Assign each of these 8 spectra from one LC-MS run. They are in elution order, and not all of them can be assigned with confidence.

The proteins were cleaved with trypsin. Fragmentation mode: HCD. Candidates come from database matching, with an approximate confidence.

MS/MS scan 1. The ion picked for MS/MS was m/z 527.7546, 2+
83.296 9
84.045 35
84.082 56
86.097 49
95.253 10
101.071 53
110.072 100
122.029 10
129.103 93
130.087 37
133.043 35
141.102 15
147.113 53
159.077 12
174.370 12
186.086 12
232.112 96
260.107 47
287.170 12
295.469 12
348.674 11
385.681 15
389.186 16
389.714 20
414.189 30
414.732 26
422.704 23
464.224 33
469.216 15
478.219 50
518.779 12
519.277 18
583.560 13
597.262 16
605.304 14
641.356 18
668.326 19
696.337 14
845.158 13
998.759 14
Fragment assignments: -
Proposed peptides: no peptide assigned

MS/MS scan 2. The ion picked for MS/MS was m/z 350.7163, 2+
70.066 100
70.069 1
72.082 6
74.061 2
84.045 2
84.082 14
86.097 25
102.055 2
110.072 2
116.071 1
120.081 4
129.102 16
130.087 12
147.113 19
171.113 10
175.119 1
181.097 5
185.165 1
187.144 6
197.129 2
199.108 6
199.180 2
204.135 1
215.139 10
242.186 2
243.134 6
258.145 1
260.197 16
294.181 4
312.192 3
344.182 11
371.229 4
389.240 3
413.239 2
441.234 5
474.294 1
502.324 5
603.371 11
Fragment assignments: -
Proposed peptides: unassigned

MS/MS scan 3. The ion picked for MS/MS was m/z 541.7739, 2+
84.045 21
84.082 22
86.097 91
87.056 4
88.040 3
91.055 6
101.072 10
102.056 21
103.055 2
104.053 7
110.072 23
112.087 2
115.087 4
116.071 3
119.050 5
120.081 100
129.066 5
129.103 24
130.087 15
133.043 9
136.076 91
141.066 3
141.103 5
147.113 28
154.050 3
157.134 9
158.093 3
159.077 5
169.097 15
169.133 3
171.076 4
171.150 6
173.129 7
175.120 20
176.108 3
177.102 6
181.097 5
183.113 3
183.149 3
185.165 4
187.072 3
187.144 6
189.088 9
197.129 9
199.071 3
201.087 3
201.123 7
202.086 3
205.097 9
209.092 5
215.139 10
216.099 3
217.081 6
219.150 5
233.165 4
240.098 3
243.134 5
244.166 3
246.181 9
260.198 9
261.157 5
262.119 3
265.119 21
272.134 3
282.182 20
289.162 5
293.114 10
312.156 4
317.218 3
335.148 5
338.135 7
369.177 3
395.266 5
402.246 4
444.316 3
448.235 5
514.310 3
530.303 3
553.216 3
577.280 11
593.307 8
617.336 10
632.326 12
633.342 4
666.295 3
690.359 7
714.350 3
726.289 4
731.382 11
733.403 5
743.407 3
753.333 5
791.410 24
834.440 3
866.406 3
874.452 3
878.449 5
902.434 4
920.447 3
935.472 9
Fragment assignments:
- 175.120: y1
- 289.162: y2
- 402.246: y3
- 530.303: y4
- 617.336: y5
- 731.382: y6
- 878.449: y7
- 935.472: y8
- 205.097: b2
- 158.093: y1-NH3
- 272.134: y2-NH3
- 714.350: y6-NH3
- 177.102: a2
- 84.045: immonium Q-NH3
- 86.097: immonium L/I
- 87.056: immonium N
- 101.072: immonium Q
- 112.087: immonium R-NH3
- 120.081: immonium F
Proposed peptides:
* FGFNSQINR (0.99)
Modified residues: none; Calculated mass: 1081.5305 Da; Cleavages seen: 8 of 8; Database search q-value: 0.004

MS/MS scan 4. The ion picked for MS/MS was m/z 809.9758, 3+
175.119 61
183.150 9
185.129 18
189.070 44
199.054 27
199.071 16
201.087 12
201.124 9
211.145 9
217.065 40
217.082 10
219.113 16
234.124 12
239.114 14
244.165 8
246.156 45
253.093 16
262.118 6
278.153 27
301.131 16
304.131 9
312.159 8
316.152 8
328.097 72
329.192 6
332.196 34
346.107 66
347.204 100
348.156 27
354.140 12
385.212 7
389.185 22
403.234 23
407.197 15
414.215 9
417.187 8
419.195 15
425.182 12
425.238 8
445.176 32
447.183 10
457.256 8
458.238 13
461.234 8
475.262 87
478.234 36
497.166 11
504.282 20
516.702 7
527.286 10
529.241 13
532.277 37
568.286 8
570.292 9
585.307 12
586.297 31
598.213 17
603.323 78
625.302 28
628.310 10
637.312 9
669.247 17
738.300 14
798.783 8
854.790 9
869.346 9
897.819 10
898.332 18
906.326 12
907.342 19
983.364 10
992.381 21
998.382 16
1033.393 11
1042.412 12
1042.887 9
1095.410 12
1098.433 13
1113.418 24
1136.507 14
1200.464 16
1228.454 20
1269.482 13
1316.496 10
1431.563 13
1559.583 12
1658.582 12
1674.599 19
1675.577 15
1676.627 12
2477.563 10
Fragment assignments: -
Proposed peptides: unidentified

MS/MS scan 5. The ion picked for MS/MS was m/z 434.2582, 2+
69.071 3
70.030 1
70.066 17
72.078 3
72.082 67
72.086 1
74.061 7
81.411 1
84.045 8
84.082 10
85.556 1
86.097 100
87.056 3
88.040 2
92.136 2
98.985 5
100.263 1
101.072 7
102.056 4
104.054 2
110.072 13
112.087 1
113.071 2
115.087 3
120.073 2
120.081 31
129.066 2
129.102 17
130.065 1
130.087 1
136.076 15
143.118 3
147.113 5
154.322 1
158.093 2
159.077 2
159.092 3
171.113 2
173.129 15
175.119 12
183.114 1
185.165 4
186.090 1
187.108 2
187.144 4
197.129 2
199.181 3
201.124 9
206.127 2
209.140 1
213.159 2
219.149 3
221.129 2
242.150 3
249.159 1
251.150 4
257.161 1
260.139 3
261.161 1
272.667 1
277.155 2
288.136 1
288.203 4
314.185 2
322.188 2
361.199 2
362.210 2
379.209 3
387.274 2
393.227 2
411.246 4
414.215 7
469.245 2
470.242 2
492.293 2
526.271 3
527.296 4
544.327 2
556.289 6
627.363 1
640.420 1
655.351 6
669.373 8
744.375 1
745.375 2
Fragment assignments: -
Proposed peptides: no peptide assigned

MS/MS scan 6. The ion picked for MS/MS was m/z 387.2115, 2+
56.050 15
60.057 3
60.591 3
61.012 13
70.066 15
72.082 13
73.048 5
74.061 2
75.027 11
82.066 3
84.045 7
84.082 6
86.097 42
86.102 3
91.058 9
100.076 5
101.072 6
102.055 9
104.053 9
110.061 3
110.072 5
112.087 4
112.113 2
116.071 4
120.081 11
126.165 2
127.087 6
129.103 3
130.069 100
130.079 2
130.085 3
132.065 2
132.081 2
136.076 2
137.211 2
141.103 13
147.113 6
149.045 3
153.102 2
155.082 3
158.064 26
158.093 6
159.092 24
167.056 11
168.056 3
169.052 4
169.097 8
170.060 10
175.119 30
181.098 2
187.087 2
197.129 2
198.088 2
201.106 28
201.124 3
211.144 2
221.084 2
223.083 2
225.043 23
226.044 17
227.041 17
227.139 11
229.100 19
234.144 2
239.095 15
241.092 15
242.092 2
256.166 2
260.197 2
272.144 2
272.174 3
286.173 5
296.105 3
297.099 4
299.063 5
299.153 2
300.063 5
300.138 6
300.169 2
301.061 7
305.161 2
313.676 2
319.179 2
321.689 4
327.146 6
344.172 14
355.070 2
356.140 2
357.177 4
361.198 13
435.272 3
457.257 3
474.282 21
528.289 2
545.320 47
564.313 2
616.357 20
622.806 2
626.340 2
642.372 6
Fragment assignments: -
Proposed peptides: no reliable match

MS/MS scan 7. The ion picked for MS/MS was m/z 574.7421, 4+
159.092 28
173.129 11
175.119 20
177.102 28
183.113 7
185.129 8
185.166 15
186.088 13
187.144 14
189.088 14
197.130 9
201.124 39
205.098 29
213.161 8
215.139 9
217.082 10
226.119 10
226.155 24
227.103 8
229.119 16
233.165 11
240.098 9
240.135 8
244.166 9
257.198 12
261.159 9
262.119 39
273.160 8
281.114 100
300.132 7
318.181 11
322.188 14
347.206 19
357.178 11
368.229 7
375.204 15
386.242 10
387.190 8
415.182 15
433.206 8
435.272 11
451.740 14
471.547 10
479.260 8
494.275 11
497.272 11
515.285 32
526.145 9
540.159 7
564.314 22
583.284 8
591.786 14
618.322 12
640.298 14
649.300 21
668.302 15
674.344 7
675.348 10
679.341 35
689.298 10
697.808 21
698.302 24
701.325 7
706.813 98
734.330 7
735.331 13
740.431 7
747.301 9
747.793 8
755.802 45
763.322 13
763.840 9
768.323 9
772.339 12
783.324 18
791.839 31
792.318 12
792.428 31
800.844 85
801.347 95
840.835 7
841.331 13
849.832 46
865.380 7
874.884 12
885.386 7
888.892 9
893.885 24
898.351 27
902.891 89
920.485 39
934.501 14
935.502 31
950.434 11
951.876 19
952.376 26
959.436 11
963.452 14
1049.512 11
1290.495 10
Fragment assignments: -
Proposed peptides: not identified

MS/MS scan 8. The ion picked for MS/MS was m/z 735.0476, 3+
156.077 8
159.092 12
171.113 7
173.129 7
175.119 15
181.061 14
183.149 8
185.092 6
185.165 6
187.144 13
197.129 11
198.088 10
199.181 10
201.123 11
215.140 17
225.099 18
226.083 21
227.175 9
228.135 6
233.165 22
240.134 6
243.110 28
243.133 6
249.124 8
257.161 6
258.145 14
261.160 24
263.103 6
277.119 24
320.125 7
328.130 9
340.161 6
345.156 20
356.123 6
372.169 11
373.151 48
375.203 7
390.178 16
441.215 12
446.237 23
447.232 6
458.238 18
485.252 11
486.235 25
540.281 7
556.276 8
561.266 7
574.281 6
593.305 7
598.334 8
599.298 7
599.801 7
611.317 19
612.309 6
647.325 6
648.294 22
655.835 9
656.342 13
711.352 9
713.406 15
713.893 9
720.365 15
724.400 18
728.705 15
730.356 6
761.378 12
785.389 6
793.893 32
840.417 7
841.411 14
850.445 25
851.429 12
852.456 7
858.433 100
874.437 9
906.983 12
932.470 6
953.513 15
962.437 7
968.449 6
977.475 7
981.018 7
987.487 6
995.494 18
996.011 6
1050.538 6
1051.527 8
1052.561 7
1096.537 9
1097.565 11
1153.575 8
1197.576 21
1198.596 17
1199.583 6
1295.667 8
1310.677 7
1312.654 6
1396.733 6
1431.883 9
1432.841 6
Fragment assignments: -
Proposed peptides: no confident match